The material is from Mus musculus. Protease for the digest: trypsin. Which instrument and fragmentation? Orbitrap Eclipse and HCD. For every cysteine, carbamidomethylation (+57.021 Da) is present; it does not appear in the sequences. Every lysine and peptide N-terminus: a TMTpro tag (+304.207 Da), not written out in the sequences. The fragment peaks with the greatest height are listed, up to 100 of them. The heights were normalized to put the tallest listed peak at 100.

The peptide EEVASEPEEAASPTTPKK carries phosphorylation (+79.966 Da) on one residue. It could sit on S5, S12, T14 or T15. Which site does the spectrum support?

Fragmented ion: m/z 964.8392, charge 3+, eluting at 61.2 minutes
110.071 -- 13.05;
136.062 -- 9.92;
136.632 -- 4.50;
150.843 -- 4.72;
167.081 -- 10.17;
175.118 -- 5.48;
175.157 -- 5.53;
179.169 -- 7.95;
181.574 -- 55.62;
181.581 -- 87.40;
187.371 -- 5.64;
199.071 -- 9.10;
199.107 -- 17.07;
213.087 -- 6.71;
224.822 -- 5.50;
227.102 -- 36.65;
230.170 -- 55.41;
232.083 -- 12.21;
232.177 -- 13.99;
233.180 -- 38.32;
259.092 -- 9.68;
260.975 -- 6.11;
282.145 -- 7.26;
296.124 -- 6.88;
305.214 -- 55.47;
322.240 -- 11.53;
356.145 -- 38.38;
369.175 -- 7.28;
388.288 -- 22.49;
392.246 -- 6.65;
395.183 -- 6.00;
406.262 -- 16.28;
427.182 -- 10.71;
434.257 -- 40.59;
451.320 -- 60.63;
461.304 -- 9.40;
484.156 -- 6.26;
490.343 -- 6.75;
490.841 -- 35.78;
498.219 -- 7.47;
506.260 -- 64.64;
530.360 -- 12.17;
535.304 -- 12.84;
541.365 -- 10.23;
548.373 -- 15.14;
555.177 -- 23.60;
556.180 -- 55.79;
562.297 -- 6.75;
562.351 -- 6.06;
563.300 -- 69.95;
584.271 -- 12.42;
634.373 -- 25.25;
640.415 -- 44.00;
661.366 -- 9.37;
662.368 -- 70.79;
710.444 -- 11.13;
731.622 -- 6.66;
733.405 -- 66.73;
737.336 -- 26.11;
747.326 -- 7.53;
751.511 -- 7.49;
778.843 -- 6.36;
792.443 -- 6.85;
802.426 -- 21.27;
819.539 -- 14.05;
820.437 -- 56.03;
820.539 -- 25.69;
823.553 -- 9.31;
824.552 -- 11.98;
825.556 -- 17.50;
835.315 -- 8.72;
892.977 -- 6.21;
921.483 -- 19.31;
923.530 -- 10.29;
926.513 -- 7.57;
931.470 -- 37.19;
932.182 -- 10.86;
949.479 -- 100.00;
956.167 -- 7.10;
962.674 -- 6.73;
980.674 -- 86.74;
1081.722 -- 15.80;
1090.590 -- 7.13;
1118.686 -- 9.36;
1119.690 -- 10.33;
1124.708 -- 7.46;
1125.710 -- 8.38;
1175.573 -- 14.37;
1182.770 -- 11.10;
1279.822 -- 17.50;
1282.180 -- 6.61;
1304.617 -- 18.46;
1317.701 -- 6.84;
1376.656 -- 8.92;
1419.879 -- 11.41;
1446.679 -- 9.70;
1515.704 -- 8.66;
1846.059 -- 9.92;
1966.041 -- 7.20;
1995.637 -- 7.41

Fits S12, not T14: y6(2+) at 640.415, y5 at 1182.770 and y6 at 1279.822. Modification at S12 explains y6(2+) at 640.415, y4 at 1081.722 and y6 at 1279.822; modification at T15 does not. Placement on S12 fits b5 at 820.437, b6 at 949.479 and b9 at 1304.617; placement on S5 does not. Assigned site S12: EEVASEPEEAAS[+79.9663]PTTPKK.

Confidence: secure
Interpreted peaks: {"451.320": "y1", "980.674": "y3", "490.841": "y3(2+)", "1081.722": "y4", "541.365": "y4(2+)", "1182.770": "y5", "1279.822": "y6", "640.415": "y6(2+)", "434.257": "b1", "563.300": "b2", "662.368": "b3", "733.405": "b4", "820.437": "b5", "949.479": "b6", "1175.573": "b8", "1304.617": "b9", "1446.679": "b11", "1419.879": "y8-H3PO4", "710.444": "y8-H3PO4(2+)", "1846.059": "y12-H3PO4", "923.530": "y12-H3PO4(2+)", "802.426": "b5-H2O", "931.470": "b6-H2O", "1515.704": "b12-H3PO4", "406.262": "a1", "535.304": "a2", "634.373": "a3", "792.443": "a5", "921.483": "a6", "932.182": "prec-H3PO4(3+)", "199.107": "int(PT)", "227.102": "int(EP)", "259.092": "int(EE)", "356.145": "int(EPE)", "427.182": "int(PEEA)", "498.219": "int(PEEAA)", "530.360": "int(PK)", "305.214": "tag ion"}